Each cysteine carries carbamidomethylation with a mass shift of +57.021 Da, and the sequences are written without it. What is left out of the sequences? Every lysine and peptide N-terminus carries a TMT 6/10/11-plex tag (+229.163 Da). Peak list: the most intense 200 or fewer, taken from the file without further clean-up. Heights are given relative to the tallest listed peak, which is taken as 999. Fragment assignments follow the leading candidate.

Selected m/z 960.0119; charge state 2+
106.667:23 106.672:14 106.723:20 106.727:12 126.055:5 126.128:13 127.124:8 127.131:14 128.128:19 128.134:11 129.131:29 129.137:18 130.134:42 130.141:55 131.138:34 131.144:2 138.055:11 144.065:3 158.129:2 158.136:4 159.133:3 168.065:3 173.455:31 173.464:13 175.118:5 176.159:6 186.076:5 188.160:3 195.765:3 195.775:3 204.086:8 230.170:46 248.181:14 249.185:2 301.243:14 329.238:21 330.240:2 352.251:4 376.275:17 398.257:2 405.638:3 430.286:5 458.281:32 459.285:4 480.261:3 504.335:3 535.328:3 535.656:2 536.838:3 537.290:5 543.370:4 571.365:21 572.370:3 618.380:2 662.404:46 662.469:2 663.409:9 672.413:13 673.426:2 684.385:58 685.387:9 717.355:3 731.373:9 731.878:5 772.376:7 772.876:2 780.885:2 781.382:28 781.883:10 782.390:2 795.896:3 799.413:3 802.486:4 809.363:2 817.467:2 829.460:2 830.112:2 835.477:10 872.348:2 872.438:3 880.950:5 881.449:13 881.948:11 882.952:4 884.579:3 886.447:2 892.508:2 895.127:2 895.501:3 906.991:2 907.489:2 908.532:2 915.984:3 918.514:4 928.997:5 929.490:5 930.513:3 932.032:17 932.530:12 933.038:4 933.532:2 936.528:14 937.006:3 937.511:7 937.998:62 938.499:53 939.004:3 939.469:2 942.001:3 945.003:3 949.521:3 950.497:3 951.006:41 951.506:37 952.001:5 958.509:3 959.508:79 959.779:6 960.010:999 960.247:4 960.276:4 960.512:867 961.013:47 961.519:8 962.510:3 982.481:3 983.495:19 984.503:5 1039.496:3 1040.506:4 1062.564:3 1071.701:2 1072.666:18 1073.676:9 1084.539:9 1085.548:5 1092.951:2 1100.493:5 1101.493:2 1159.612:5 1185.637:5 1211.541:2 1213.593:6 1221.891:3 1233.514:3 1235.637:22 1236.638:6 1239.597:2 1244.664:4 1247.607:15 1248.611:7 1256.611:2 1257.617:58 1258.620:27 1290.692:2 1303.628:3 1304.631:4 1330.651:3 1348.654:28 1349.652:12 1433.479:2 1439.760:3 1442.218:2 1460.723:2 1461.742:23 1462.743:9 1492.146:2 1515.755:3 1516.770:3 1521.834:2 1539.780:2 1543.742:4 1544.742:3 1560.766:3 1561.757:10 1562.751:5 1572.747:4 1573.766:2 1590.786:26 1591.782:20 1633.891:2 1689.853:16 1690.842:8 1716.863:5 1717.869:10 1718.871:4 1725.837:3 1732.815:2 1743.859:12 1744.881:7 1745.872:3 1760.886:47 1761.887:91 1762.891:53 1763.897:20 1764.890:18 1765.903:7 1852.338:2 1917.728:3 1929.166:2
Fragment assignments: y1 376.28; y2 504.34; y4 662.40; y5 799.41; y6 886.45; y7 983.50; y8 1084.54; y9 1247.61; y10 1348.65; y11 1461.74; y11^2 731.37; y12 1590.79; y12^2 795.90; b1 329.24; b2 458.28; b3 571.37; b4 672.41; b5 835.48; b6 936.53; b9 1257.62; b12 1543.74; y10-H2O 1330.65; b5-H2O 817.47; b6-H2O 918.51; b9-H2O 1239.60; a1 301.24; a2 430.29; a3 543.37; a6 908.53; a12 1515.76; prec-H2O^2 951.01; prec^2 960.01; whole tag 230.17; tag reporter 126.13; tag reporter 127.12; tag reporter 127.13; tag reporter 128.13; tag reporter 128.13; tag reporter 129.13; tag reporter 129.14; tag reporter 130.13; tag reporter 130.14; tag reporter 131.14; tag reporter 131.14; b1 iso1 330.24; b2 iso1 459.29; b3 iso1 572.37; y4 iso1 663.41; y11^2 iso1 731.88; prec-H2O^2 iso1 951.51; prec-H2O^2 iso2 952.00; prec^2 iso1 960.51; prec^2 iso2 961.01; prec^2 iso3 961.52; y7 iso1 984.50; y8 iso1 1085.55; y9 iso1 1248.61; b9 iso1 1258.62; y10 iso1 1349.65; y11 iso1 1462.74; a12 iso1 1516.77; b12 iso1 1544.74; y12 iso1 1591.78
Peptide call: VEITYTPSDGTQK, carrying a sodium ion in place of a proton (+21.982 Da) at an undetermined site
Conf.: 90%
Organism: Homo sapiens | Measured neutral mass: 1918.009 Da

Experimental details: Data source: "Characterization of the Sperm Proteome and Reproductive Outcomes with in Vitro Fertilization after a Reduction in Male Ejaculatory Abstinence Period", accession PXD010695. Sample: Homo sapiens. Experimental condition: material: sperm from semen; clinical group: normal. Proteolysis: trypsin. These are HCD spectra acquired on Orbitrap Fusion.